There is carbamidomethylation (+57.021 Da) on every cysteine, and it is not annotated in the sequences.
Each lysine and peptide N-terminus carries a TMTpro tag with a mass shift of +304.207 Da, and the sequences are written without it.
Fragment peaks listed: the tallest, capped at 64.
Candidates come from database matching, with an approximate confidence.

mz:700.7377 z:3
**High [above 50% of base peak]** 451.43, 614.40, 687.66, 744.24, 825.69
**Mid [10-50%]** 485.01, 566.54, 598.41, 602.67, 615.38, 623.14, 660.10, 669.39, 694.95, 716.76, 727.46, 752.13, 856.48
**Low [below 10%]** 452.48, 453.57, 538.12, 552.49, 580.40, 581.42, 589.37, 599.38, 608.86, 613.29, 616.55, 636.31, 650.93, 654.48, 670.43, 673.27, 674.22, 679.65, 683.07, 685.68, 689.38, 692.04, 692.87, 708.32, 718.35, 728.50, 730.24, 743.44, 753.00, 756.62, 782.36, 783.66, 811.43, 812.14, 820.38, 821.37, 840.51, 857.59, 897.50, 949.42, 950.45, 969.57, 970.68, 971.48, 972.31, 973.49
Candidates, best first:
  VLHGEQYLELYK, probability 99%
Error: +0.0 ppm
Share of listed intensity explained: 63%
Bond coverage: 8 of 11
Protein: Peroxisomal multifunctional enzyme type 2 (HSD17B4, P51659)
Organism: Homo sapiens
Observed mass: 2099.191 Da
Peak labels:
451.43: y1
452.48: y1 isotope
485.01: b6++
566.54: b7++ or y11+++
614.40: y2
615.38: y2 isotope
623.14: b8++
654.48: b3
687.66: b9++
694.95: precursor-H2O+++
727.46: y3
728.50: y3 isotope
744.24: b10++
825.69: b11++
840.51: b5
856.48: y4
857.59: y4 isotope
969.57: y5

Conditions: The sample was taken from Homo sapiens. Conditions of this sample: material: cultured cells; health: pancreatic ductal adenocarcinoma (KRAS mutant); extract: total peptides (global proteome); multiplexed conditions: SCH772984 1 uM vs vehicle (DMSO), 1 h and 24 h; fraction: 8. Cleaved with trypsin. Instrument: Orbitrap Fusion Lumos, CID. Fragment m/z values are accurate only to about 0.5.